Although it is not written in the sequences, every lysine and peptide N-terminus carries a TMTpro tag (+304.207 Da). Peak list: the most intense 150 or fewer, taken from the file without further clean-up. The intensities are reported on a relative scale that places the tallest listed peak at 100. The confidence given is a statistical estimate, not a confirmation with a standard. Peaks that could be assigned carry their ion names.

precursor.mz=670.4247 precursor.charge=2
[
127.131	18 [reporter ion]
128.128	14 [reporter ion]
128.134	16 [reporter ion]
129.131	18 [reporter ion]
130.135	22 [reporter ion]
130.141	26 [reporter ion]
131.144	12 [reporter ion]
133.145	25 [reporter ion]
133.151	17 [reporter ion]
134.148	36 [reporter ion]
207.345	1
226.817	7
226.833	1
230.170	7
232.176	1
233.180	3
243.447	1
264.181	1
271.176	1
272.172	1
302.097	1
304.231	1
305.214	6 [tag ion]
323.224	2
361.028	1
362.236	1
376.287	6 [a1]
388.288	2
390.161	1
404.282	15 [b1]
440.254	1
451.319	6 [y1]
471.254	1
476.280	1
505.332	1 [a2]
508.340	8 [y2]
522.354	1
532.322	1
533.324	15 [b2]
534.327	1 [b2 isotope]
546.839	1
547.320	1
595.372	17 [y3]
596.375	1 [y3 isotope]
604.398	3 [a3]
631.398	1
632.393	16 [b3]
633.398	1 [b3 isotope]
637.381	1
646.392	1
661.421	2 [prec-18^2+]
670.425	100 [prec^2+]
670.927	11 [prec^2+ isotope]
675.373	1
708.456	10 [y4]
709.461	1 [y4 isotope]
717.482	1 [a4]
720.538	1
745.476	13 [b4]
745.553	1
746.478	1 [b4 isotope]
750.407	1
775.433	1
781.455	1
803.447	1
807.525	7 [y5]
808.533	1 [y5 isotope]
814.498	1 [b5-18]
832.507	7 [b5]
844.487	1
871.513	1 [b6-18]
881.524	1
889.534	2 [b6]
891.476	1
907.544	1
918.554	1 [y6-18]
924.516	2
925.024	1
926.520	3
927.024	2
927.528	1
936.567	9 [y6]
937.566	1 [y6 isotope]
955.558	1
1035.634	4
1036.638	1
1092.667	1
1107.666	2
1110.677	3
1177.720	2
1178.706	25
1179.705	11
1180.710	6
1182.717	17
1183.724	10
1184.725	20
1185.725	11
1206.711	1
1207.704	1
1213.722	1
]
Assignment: VEVLSGK
P(correct): 0.99
Formula: C48[13C]14H108N10[15N]4O17
Calculated monoisotopic mass: 1338.8368 Da
Precursor error: -1.5 ppm
Backbone bonds with an ion: 6 of 6
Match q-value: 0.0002
Precursor neutral mass: 1338.835 Da

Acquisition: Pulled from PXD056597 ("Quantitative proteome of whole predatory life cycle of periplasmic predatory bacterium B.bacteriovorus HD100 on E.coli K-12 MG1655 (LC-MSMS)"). The specimen is from Bdellovibrio bacteriovorus HD100. The sample: strain: HD100 and K-12 MG1655; material: cell pellet; genotype: wild type; medium: Ca/HEPES buffer. The proteins underwent trypsin digestion. Acquired on Orbitrap Fusion Lumos.